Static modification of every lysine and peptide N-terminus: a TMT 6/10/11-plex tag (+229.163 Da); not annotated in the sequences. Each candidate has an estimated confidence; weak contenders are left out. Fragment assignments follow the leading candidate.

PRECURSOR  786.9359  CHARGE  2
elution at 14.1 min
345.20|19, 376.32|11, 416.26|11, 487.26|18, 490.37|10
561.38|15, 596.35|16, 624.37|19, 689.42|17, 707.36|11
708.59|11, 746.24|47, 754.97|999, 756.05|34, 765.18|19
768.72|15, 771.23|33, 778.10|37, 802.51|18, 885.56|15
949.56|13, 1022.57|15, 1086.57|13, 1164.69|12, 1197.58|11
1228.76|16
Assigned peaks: y1 +K at 376.32, y2 +N at 490.37, y3 +A at 561.38, y4 +Q at 689.42, b5 at 771.23, b9 at 1197.58, precursor-H2O++ at 778.10
Interpretation: DAAHM(+15.99)LQANK (strong)
PTMs: oxidation on M5; Elemental formula: C61[13C]8H115N17[15N]2O20S; Theoretical neutral mass: 1571.8496 Da; Matched intensity: 9%; Bond coverage: 5 of 9; Neutral mass: 1571.857 Da; Order not fixed by the main ion series: D1-M5

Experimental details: The sample was prepared from Homo sapiens. Enzyme used for proteolysis: trypsin. Instrument used: Orbitrap Fusion Lumos. Fragmentation used: CID. Low-resolution MS/MS; allow 0.5 m/z on fragment masses.